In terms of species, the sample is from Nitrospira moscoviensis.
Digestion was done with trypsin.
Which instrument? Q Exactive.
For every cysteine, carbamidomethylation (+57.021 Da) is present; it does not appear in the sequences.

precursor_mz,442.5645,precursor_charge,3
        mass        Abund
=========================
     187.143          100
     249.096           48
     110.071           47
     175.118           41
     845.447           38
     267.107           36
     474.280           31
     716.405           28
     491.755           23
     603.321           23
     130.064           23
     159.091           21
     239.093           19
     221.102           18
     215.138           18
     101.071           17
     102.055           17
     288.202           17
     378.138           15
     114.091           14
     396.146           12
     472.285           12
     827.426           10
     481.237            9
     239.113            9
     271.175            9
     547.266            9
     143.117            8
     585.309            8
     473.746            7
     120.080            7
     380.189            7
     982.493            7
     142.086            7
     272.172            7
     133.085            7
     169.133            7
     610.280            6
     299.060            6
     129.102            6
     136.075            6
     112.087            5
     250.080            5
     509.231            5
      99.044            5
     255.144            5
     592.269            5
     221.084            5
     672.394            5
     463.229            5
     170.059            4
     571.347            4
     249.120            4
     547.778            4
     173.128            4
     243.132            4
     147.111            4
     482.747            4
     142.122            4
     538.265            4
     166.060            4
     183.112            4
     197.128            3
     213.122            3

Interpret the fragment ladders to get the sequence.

A precursor at m/z 442.5645 with charge 3+ means a neutral mass of 1324.672 Da.

Reading from the C-terminal end, the y series starts at water plus a proton (19.018):
y1 175.118: +156.100 = R
y2 288.202: +113.084 = L/I
y3 474.280: +186.078 = W
y4 603.321: +129.041 = E
y5 716.405: +113.084 = L/I
y6 845.447: +129.042 = E
What is left from the last y ion to MH+: 480.23 = a gap (residues unknown)

The b ladder begins at 1.007 (a proton) and is read from the N-terminus:
b2 215.138: +214.131 = a gap that could be L/I + T
b4 481.237: +266.099 = a gap that could be E + H
b5 610.280: +129.043 = E

These singly charged ions give only part of the sequence: <214.131><266.099>ELEWLR. L stands for leucine or isoleucine, which have the same mass.

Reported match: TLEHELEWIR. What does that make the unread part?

- TL: calculated 214.132, observed 214.131
- EH: calculated 266.102, observed 266.099
Total: 1324.678 Da calculated, 1324.672 Da from the precursor.

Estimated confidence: 99%
Annotation: 187.143 a2; 249.096 int. EH-H2O; 110.071 immonium H; 175.118 y1; 845.447 y6; 267.107 int. EH; 474.280 y3; 716.405 y5; 491.755 y7++; 603.321 y4; 159.091 immonium W; 215.138 b2; 102.055 immonium E; 288.202 y2; 378.138 int. EHE-H2O; 396.146 int. EHE; 481.237 b4; 239.113 int. EH-CO; 271.175 y2-NH3; 547.266 y8-H2O++; 585.309 y4-H2O; 380.189 int. LEH; 610.280 b5; 112.087 immonium R-NH3; 509.231 int. LEHE; 592.269 b5-H2O; 463.229 b4-H2O; 243.132 int. LE; 482.747 y7-H2O++; 197.128 b2-H2O